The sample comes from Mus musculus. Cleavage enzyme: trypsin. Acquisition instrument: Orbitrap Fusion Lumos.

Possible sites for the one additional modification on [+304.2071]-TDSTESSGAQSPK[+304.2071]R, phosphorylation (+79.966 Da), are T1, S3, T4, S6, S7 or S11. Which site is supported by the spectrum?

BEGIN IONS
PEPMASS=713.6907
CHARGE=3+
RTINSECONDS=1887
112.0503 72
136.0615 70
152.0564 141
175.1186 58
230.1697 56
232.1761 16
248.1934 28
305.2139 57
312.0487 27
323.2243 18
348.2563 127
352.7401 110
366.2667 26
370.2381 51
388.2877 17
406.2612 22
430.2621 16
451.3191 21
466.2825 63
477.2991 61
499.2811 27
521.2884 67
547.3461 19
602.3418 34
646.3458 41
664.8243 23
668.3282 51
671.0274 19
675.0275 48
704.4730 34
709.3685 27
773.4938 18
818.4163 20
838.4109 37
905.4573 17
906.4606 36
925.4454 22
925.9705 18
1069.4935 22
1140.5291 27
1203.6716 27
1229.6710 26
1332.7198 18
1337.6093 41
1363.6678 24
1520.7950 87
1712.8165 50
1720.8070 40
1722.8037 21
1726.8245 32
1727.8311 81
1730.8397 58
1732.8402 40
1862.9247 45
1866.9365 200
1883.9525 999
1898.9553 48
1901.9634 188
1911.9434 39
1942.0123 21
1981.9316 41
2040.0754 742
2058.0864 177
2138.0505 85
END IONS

The modification resides on S11; written in full, [+304.2071]-TDSTESSGAQS[+79.9663]PK[+304.2071]R. Take b8 at 1069.4935 and b9 at 1140.5291: this evidence fits S11 and not S7. The signal assigned to b6 at 925.4454, b8 at 1069.4935 and b9 at 1140.5291 is compatible with S11 and not with S6. There is a fit between b4 at 709.3685, b5 at 838.4109 and b9 at 1140.5291 and S11, and none between b4 at 709.3685, b5 at 838.4109 and b9 at 1140.5291 and T4.

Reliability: secure
Identified fragments: y1 at 175.1186, cleaved tag at 305.2139, y3 2+ at 352.7401, b1 at 406.2612, b2 at 521.2884, y9-H3PO4 2+ at 602.3418, y3 at 704.4730, b4 at 709.3685, y4-H3PO4 at 773.4938, y13-H3PO4 2+ at 818.4163, b5 at 838.4109, b6 at 925.4454, b8 at 1069.4935, b9 at 1140.5291, y9-H3PO4 at 1203.6716, y10-H3PO4 at 1332.7198, b11-H3PO4 at 1337.6093, y12-H3PO4 at 1520.7950